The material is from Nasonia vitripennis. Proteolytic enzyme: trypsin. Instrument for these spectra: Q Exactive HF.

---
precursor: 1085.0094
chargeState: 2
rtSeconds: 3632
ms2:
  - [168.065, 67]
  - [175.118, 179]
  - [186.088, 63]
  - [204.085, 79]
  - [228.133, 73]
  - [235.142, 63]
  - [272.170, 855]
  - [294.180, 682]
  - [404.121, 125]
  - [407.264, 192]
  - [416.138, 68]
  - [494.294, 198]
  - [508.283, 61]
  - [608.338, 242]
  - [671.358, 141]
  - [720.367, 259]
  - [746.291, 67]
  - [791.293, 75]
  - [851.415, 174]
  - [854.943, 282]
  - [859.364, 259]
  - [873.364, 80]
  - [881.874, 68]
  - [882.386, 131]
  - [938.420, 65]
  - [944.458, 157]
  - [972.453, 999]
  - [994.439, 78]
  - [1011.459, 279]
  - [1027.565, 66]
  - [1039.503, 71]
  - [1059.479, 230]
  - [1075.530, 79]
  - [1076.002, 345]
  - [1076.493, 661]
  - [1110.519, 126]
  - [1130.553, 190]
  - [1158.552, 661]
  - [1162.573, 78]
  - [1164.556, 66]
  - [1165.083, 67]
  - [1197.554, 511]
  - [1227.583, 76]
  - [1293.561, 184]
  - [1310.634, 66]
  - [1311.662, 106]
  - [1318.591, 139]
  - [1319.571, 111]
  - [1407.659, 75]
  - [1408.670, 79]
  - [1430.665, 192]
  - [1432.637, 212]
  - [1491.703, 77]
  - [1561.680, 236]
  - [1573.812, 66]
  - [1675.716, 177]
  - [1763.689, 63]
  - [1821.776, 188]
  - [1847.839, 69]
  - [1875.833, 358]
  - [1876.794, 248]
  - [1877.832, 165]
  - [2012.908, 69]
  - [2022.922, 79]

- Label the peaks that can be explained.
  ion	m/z
b8	972.45
y2	294.18
precursor-NH3++	1076.49
b10	1158.55
y10	1197.55
b16	1875.83
precursor-H2O++	1076.00
y14++	854.94
y8	1011.46
y6-NH3	720.37
b7	859.36
y5	608.34
b13	1561.68
b9	1059.48
b12	1432.64
y4	494.29
y3	407.26
a10	1130.55
b14	1675.72
y7	851.42
a8	944.46
b11	1318.59
y9	1110.52
int. QC[Carbamidomethyl]D	404.12
b15-NH3++	873.36
b17	2022.92
y8-NH3	994.44
a16	1847.84
b15++	881.87
b6	746.29
y11	1310.63
b16++	938.42
b2	186.09

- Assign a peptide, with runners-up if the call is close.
  1. GQC[Carbamidomethyl]DRELISVC[Carbamidomethyl]NENSLFK | 99%

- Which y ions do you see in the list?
  y2, y3, y4, y5, y7, y8, y9, y10, y11 and y14.

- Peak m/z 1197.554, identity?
  Identity of m/z 1197.554: y10 - the last 10 residues (SVCNENSLFK), charge 1+.

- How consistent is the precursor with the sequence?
  Calc. m/z 1085.0068, error +2.4 ppm.

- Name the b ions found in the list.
  b2, b6, b7, b8, b9, b10, b11, b12, b13, b14, b15, b16 and b17.